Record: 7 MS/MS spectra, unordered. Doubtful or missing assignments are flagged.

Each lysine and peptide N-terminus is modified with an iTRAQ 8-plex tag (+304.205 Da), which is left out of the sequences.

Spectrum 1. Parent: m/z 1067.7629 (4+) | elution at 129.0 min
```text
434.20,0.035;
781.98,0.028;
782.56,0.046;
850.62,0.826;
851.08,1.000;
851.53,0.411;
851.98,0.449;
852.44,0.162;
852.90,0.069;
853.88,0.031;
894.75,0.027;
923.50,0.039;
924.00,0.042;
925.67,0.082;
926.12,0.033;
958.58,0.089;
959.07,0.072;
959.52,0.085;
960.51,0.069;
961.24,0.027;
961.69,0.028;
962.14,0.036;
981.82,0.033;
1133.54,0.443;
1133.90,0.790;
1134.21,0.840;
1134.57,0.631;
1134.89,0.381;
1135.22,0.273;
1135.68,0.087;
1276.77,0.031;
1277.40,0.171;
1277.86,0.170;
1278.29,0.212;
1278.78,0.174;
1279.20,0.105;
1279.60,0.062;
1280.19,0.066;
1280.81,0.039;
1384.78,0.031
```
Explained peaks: none
ID: not identified

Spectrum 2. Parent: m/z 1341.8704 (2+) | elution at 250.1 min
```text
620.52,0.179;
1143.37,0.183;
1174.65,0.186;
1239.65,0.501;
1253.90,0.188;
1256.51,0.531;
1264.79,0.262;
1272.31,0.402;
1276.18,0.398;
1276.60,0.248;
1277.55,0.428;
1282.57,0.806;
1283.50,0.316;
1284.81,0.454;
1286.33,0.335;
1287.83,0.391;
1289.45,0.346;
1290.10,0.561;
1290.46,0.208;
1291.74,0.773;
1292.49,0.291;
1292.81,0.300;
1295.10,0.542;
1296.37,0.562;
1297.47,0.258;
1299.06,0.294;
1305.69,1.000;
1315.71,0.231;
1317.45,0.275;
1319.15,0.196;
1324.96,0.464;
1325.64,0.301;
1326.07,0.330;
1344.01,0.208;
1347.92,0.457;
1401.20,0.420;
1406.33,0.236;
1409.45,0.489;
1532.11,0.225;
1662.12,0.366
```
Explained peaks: none
ID: not identified

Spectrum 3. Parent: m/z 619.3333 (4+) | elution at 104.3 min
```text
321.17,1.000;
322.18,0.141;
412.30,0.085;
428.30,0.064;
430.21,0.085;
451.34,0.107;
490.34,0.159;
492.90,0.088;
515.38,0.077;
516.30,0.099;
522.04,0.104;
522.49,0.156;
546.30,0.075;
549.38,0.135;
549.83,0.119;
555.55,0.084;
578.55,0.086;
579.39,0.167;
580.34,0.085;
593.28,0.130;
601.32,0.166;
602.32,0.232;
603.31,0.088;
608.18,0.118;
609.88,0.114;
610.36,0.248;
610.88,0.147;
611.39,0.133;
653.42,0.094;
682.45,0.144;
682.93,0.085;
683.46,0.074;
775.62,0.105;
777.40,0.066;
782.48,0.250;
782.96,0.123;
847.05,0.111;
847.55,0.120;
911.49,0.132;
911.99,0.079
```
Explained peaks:
- y4(2+), 428.30
- b2, 490.34
- y6(2+), 549.38
- b3, 653.42
- y8(2+), 682.45
- b4 or y10(2+), 782.48
- y11(2+), 847.05
- b5 or y12(2+), 911.49
ID: NAYEESLEHLETFKR, probability 0.95
Modifications: only the fixed ones | Error: -0.9 ppm | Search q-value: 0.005

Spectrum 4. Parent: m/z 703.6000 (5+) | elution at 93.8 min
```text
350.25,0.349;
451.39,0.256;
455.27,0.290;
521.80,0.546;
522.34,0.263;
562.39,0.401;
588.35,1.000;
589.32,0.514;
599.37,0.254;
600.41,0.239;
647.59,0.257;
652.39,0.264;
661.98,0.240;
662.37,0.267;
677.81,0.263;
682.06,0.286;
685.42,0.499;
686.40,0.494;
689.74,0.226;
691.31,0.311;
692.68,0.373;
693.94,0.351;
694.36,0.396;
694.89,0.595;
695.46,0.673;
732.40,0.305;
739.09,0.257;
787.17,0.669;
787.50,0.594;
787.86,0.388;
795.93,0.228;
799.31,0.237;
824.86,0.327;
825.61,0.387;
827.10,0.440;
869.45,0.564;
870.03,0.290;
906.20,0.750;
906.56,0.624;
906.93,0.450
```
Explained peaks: none
ID: no peptide assigned

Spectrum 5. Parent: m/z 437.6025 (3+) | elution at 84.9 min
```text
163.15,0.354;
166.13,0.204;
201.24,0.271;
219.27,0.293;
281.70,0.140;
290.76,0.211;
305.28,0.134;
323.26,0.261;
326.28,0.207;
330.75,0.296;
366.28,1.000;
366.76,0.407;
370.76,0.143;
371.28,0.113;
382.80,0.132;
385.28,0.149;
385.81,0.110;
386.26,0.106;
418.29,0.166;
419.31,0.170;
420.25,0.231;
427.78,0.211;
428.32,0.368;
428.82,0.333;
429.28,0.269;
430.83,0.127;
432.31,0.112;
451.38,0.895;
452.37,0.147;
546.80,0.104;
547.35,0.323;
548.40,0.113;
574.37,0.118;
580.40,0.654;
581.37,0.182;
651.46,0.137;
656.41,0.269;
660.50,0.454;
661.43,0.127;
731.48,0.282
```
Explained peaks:
- y2(2+), 290.76
- y3(2+), 326.28
- b4(2+), 330.75
- b5(2+), 366.28
- b1, 418.29
- b6(2+), 430.83
- y1, 451.38
- y1 13C, 452.37
- y2, 580.40
- y2 13C, 581.37
- y3, 651.46
- b4, 660.50
- b4 13C, 661.43
- b5, 731.48
ID: LGGQAEK, probability 0.65

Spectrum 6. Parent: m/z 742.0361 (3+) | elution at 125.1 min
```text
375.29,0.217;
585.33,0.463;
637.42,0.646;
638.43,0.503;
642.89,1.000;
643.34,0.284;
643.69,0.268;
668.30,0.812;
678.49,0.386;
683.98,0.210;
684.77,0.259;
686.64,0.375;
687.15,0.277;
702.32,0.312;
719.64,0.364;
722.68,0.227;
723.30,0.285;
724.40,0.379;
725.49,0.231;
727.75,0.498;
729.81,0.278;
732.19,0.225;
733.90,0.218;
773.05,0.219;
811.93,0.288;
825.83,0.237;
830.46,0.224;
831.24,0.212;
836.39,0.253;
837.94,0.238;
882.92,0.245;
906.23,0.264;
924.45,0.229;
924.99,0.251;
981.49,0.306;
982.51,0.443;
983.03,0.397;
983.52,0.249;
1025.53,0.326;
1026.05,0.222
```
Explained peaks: none
ID: no confident match

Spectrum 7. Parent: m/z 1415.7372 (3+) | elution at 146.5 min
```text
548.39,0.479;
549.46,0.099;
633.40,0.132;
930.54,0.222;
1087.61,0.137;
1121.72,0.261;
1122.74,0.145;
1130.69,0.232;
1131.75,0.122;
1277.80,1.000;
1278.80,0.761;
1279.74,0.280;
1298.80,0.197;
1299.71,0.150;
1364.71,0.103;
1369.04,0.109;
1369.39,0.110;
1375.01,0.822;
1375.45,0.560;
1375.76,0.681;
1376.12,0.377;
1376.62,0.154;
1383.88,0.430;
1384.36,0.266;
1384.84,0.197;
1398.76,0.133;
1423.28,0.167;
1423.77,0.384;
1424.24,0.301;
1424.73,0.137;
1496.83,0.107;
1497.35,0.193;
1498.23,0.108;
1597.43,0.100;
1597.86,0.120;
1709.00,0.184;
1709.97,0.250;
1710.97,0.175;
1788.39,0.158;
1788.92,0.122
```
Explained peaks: none
ID: no confident match

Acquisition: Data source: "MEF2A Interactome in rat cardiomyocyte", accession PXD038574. Sample source (organism): Rattus norvegicus. The sample: strain: Sprague Dawley; material: primary neonatal cardiomyocytes; treatment: anti-Flag immunoprecipitation; medium: DMEM/F12 with 10% fetal bovine serum; mixed conditions: 3 Flag-MEF2A transfected and 3 non-transfected control IPs. Digestion was done with trypsin. Note that the data were acquired on Orbitrap Fusion with CID fragmentation. Low-resolution MS/MS; allow 0.5 m/z on fragment masses.